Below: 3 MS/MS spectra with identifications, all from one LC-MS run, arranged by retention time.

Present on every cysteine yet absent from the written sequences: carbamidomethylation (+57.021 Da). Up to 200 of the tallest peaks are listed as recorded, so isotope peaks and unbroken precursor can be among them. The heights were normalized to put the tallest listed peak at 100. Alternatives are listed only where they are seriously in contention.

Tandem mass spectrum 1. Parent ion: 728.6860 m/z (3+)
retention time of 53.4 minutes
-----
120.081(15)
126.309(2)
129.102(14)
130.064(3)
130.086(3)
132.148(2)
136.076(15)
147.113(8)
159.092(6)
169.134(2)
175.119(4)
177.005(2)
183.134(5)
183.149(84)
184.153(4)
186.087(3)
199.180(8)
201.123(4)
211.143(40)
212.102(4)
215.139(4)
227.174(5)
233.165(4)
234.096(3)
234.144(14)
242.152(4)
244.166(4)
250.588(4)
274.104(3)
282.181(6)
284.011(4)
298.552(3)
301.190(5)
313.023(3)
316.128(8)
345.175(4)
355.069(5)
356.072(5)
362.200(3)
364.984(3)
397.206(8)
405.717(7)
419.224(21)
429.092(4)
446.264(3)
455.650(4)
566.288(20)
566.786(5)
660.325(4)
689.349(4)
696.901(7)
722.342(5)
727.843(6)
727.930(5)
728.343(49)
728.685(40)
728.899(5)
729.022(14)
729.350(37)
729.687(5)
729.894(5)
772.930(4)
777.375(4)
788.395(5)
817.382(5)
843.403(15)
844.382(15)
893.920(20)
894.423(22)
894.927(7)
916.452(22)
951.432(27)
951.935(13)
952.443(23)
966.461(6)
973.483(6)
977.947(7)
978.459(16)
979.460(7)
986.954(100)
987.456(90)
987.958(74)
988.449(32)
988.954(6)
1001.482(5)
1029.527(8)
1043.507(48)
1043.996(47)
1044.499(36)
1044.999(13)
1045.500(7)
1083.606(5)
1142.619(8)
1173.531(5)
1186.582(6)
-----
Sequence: PLADTMRPDTLQDYFGQSK picked at isotope +1, probability 90%
Mods: none
Ion assignments: 120.081 = immonium F | 129.102 = y(1)-H2O | 130.086 = y(1)-NH3 | 136.076 = immonium Y | 147.113 = y(1) | 183.149 = a(2) | 184.153 = a(2) isotope | 186.087 = int. GQ | 211.143 = b(2) | 215.139 = int. TL | 234.144 = y(2) | 282.181 = b(3) | 345.175 = y(3)-NH3 | 362.200 = y(3) | 397.206 = b(4) | 419.224 = y(4) | 566.288 = y(5) | 722.342 = precursor-H2O+++ | 843.403 = y(14)++ | 844.382 = y(7) | 893.920 = y(15)++ | 894.423 = y(15)++ isotope | 894.927 = y(15)++ 2nd isotope | 951.432 = y(16)++ | 951.935 = y(16)++ isotope | 952.443 = y(16)++ 2nd isotope | 966.461 = b(17)-H2O++ | 977.947 = y(17)-H2O++ | 978.459 = y(17)-NH3++ | 986.954 = y(17)++ | 987.456 = y(17)++ isotope | 987.958 = y(17)++ 2nd isotope | 1043.507 = y(18)++ | 1186.582 = y(10)

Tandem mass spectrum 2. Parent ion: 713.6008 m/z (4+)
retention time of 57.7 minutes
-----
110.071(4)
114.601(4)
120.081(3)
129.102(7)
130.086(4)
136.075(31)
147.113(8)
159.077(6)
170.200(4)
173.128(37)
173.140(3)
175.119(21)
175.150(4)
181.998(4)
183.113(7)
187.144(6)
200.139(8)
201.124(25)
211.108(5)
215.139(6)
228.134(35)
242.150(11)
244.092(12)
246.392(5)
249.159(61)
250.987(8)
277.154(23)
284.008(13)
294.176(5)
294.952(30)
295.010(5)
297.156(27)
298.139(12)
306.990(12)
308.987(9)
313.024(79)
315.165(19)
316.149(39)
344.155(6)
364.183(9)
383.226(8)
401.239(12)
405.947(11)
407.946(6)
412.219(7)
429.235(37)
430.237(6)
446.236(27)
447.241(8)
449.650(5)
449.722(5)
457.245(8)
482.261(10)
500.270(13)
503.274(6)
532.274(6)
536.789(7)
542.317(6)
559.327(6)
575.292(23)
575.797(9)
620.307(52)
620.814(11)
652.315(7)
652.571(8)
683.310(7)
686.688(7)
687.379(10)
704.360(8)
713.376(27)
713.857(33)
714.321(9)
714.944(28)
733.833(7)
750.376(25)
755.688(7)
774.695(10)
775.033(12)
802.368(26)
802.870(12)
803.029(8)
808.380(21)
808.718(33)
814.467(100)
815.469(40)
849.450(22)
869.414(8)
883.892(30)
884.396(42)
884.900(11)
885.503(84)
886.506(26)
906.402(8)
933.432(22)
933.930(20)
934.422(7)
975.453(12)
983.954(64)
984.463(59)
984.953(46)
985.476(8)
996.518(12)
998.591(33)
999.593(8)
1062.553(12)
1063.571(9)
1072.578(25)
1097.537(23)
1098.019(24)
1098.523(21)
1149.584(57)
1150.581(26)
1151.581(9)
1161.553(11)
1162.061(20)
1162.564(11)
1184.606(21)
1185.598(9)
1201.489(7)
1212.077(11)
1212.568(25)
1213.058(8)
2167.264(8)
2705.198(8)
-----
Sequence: INSLTGANITVYHTFHDEVDEYRR picked at isotope +1, probability 85% or anything else, probability 15%
Mods: none
Ion assignments: 110.071 = immonium H | 120.081 = immonium F | 136.075 = immonium Y | 175.119 = y(1) | 200.139 = a(2) | 211.108 = b(2)-NH3 | 228.134 = b(2) | 297.156 = b(3)-H2O | 298.139 = b(3)-NH3 | 315.165 = b(3) | 344.155 = int. TGAN | 364.183 = int. TVY | 683.310 = y(10)++ | 733.833 = y(11)++ | 755.688 = y(18)+++ | 774.695 = y(19)+++ | 775.033 = y(19)+++ isotope | 802.368 = y(12)++ | 802.870 = y(12)++ isotope | 808.380 = y(20)+++ | 808.718 = y(20)+++ isotope | 883.892 = y(13)++ | 884.396 = y(13)++ isotope | 884.900 = y(13)++ 2nd isotope | 933.432 = y(14)++ | 933.930 = y(14)++ isotope | 975.453 = y(15)-NH3++ | 983.954 = y(15)++ | 984.463 = y(15)++ isotope | 1097.537 = y(17)++ | 1161.553 = y(19)++ | 1162.061 = y(19)++ isotope | 1162.564 = y(19)++ 2nd isotope | 1212.077 = y(20)++

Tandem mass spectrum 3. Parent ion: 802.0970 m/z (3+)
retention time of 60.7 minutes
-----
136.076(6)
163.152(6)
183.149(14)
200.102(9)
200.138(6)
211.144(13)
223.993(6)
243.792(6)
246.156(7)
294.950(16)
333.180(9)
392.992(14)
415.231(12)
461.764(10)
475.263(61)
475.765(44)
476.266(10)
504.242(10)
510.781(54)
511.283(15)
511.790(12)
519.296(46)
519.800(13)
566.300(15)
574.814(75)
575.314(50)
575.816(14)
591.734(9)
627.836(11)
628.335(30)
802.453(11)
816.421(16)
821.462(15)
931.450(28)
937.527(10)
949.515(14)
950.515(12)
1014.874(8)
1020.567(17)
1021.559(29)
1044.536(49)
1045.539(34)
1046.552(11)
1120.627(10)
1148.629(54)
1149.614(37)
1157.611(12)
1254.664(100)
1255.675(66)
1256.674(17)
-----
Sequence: [+42.0106]-VGRPSNIGQAQPIIDQLAEEAR, probability 90%
Mods: acetylation on the N-terminus
Mass error: +7.7 ppm
Ion assignments: 246.156 = y(2) | 504.242 = y(4) | 627.836 = y(11)++ | 816.421 = y(7) | 931.450 = y(8) | 1044.536 = y(9) | 1045.539 = y(9) isotope | 1157.611 = y(10) | 1254.664 = y(11) | 1255.675 = y(11) isotope | 1256.674 = y(11) 2nd isotope

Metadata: The sample comes from Homo sapiens. The sample was digested using trypsin. MS/MS fragmentation: HCD.